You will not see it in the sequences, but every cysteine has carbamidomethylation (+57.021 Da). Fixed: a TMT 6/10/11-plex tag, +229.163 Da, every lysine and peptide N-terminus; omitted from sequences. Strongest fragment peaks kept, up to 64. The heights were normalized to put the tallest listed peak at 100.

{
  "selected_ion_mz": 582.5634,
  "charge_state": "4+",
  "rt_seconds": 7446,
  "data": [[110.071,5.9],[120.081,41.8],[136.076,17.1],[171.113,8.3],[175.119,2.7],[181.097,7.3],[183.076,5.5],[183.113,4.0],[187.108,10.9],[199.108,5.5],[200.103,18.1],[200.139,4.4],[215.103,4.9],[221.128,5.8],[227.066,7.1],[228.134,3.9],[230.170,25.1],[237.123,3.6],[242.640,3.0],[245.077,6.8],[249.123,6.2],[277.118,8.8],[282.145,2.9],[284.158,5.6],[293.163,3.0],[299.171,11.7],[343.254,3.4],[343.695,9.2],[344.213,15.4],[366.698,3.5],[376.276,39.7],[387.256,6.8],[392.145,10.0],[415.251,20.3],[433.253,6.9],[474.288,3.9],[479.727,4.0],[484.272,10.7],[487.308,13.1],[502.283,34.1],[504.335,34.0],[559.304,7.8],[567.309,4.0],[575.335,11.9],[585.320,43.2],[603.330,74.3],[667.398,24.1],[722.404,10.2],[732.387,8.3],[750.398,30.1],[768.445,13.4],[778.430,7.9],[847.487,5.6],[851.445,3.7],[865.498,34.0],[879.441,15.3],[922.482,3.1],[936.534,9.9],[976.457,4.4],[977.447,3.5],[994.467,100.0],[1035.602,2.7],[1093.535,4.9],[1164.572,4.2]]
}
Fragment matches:
120.081	immonium F
136.076	immonium Y
171.113	internal-VA
181.097	internal-PT-H2O
187.108	internal-DV-CO
199.108	internal-PT
200.103	internal-AQ
200.139	internal-QV-CO
215.103	internal-DV
221.128	internal-TF-CO
227.066	internal-ED-H2O
228.134	internal-QV
230.170	intact tag
245.077	internal-ED
249.123	internal-TF
277.118	internal-FE
299.171	internal-VAQ
344.213	b1
376.276	y1
387.256	a2
392.145	internal-FED
415.251	b2
433.253	y5++
474.288	a3
484.272	b3-H2O
487.308	y2-NH3
502.283	b3
504.335	y2
575.335	a4
585.320	b4-H2O
603.330	b4
667.398	y3
722.404	a5
732.387	b5-H2O
750.398	b5
768.445	y4
847.487	y5-H2O
851.445	a6
865.498	y5
879.441	b6
936.534	y6
976.457	b7-H2O
977.447	b7-NH3
994.467	b7
1035.602	y7
1093.535	b8
1164.572	b9
Candidate peptides:
  NASTFEDVAQVAPTYQK	near certain
Elemental formula: C98[13C]8H165N23[15N]2O33
Monoisotopic mass: 2326.2211 Da
Error: +1.5 ppm
Bond coverage: 16 of 16
Neutral mass: 2326.224 Da

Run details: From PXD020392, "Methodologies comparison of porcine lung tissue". Sample: Sus scrofa domesticus. Conditions of this sample: material: lung tissue; tmt mix: control and hydrogen sulfide inhalation lung samples; fraction: fraction 4. The proteins were cleaved with trypsin. Fragmentation: HCD; instrument: Orbitrap Fusion Lumos.